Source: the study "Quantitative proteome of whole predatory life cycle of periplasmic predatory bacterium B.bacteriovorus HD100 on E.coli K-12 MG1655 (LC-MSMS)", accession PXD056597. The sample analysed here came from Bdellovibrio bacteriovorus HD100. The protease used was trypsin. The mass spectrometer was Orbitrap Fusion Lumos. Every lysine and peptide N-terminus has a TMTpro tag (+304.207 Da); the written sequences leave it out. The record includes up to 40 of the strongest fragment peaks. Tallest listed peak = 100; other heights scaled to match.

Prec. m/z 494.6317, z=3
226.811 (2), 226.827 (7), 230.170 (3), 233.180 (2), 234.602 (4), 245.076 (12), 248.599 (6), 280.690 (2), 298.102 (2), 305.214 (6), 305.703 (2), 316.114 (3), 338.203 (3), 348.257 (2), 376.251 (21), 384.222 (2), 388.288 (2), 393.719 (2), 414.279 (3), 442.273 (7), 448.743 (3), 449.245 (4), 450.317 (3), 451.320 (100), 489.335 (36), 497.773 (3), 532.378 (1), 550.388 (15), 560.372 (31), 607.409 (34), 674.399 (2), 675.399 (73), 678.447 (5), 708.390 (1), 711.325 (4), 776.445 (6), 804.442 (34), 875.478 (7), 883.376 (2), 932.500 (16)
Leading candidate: ALADEAGVK [99%]
PTMs: only the fixed ones; Molecular formula: C53[13C]14H114N12[15N]4O20; Monoisotopic mass: 1480.8746 Da; Share of listed intensity explained: 85%; Backbone bonds with an ion: 8 of 8; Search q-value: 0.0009; Stretches of unproven order: none
Interpreted peaks: 245.076 -> int(DE) | 298.102 -> int(ADE-H2O) | 305.214 -> tag ion | 316.114 -> int(ADE) | 348.257 -> a1 | 376.251 -> b1 | 451.320 -> y1 | 489.335 -> b2 | 532.378 -> a3 | 550.388 -> y2 | 560.372 -> b3 | 607.409 -> y3 | 675.399 -> b4 | 678.447 -> y4 | 776.445 -> a5 | 804.442 -> b5 | 875.478 -> b6 | 932.500 -> b7